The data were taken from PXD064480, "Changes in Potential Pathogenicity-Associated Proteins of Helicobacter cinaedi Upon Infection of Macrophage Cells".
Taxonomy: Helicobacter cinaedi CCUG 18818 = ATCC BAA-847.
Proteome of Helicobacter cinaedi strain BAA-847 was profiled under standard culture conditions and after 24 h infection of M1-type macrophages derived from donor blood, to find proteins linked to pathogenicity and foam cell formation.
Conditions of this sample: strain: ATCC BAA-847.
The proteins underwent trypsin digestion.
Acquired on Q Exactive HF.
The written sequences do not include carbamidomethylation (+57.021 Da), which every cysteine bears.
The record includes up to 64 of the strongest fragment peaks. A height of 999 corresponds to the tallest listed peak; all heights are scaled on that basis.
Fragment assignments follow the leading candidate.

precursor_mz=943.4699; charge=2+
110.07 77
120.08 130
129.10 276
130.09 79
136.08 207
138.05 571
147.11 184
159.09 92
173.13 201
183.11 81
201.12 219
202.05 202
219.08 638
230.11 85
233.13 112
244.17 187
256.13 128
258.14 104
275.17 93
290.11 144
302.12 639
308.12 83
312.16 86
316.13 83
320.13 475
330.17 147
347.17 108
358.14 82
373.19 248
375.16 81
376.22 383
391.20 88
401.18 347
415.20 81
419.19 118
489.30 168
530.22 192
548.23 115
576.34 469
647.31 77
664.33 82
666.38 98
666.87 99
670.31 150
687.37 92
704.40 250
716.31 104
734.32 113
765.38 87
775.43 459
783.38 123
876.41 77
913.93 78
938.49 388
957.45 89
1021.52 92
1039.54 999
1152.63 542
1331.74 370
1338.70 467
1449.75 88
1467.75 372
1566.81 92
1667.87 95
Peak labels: 147.11 y1 +K, 275.17 y2 +Q, 376.22 y3 +T, 489.30 y4 +L, 576.34 y5 +S, 704.40 y6 +Q, 775.43 y7 +A, 938.49 y8 +Y, 1039.54 y9 +T, 1152.63 y10 +I, 1338.70 y11 +W, 1467.75 y12 +E, 1566.81 y13 +V, 1667.87 y14 +T, 219.08 b2 +AM(+15.99), 320.13 b3 +T, 419.19 b4 +V, 734.32 b6 +EW, 129.10 y1-H2O, 130.09 y1-NH3, 258.14 y2-NH3, 687.37 y6-NH3, 1021.52 y9-H2O, 1449.75 y12-H2O, 256.13 b3-CH4SO, 302.12 b3-H2O, 401.18 b4-H2O, 530.22 b5-H2O, 716.31 b6-H2O, 391.20 a4, 173.13 int(TV-CO), 183.11 int(TV-H2O), 201.12 int(TV), 230.11 int(TQ), 316.13 int(EW), 415.20 int(VEW), 136.08 immonium Y, 159.09 immonium W
Ranking:
1. AM(+15.99)TVEWITYAQSLTQK - 0.99
Formula: C84H132N20O27S; Mass error: -2.1 ppm; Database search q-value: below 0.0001; Organism: Helicobacter cinaedi; Stretches of unproven order: A1-M2